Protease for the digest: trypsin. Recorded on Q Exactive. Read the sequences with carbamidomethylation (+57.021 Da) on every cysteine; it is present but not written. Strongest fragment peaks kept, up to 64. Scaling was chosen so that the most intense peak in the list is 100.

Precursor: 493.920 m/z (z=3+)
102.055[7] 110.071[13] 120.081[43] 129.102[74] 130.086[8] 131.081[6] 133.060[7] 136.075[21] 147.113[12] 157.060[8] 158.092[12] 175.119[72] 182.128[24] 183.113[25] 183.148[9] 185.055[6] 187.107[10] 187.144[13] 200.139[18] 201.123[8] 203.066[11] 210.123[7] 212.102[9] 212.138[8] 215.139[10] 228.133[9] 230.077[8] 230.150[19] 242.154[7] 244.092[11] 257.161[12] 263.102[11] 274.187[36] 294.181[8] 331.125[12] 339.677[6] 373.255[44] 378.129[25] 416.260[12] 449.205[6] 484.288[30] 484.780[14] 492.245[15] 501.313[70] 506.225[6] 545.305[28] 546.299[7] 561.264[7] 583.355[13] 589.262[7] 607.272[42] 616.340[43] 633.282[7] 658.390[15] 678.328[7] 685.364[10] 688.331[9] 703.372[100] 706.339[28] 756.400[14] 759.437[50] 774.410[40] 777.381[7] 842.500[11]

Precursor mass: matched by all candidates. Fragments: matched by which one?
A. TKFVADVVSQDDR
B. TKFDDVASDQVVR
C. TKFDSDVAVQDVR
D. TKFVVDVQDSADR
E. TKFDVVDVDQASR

B
The b and y ions that match come to 2 for A, 12 for B, 5 for C, 2 for D and 3 for E.

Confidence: 99%
What each peak is:
m/z 175.119: y1
m/z 274.187: y2
m/z 373.255: y3
m/z 501.313: y4
m/z 616.340: y5
m/z 703.372: y6
m/z 774.410: y7
m/z 230.150: b2
m/z 492.245: b4
m/z 607.272: b5
m/z 706.339: b6
m/z 777.381: b7
m/z 158.092: y1-NH3
m/z 257.161: y2-NH3
m/z 484.288: y4-NH3
m/z 685.364: y6-H2O
m/z 756.400: y7-H2O
m/z 212.138: b2-H2O
m/z 589.262: b5-H2O
m/z 688.331: b6-H2O
m/z 185.055: internal-SD-H2O
m/z 203.066: internal-SD
m/z 244.092: internal-DQ
m/z 263.102: internal-FD
m/z 331.125: internal-SDQ
m/z 378.129: internal-FDD
m/z 506.225: internal-KFDD
m/z 120.081: immonium F
Another precursor seems to contribute: QVTLEQLR/2 at m/z 493.79, with b2 228.133, y3 416.260, y4 545.305, y5 658.390, y6 759.437